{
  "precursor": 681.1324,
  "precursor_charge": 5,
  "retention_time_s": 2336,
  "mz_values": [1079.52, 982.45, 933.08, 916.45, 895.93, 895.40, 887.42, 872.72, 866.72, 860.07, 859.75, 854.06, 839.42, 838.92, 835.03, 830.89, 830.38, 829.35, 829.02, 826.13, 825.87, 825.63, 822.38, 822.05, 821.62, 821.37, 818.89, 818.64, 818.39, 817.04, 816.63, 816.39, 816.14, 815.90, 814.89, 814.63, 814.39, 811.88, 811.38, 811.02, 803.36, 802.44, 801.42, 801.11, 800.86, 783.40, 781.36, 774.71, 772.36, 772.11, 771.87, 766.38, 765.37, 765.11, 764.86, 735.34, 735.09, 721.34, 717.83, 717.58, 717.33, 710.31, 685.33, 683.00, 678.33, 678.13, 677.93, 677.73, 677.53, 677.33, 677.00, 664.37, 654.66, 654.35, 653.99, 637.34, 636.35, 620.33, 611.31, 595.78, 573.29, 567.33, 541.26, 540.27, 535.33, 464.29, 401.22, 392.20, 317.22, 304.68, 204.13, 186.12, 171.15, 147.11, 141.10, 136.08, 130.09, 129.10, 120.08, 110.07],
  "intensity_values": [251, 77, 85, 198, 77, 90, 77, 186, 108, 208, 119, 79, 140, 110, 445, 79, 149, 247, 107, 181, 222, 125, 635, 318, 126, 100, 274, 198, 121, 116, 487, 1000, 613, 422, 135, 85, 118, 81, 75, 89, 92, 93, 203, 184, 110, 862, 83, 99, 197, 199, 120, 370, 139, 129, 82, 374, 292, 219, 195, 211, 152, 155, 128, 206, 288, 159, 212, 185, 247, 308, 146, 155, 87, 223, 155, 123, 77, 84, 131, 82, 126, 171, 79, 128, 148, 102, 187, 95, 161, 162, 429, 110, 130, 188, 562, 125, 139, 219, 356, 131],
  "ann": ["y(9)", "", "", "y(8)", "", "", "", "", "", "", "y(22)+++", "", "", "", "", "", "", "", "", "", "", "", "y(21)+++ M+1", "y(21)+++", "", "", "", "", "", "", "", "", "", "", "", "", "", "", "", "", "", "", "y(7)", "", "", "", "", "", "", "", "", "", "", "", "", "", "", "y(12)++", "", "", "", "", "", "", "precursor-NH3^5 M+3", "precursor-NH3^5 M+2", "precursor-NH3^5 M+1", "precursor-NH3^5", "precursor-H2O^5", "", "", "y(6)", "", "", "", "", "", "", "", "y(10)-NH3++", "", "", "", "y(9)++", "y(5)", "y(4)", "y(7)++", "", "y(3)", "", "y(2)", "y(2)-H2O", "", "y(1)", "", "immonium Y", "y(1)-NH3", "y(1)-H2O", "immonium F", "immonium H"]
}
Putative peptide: (+42.01)-VVRPDSELGERPPEDNQSFQYDHEAFLGK, 0.90
PTMs: acetylation on the N-terminus
Monoisotopic mass: 3400.5960 Da
Intensity explained: 29%
Neutral mass: 3400.626 Da
Residues whose order the peaks leave open: V1-E7, G9-Q17, S18-Q20

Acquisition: Source species: Homo sapiens. Protease used: trypsin. The peptide ions were fragmented by HCD.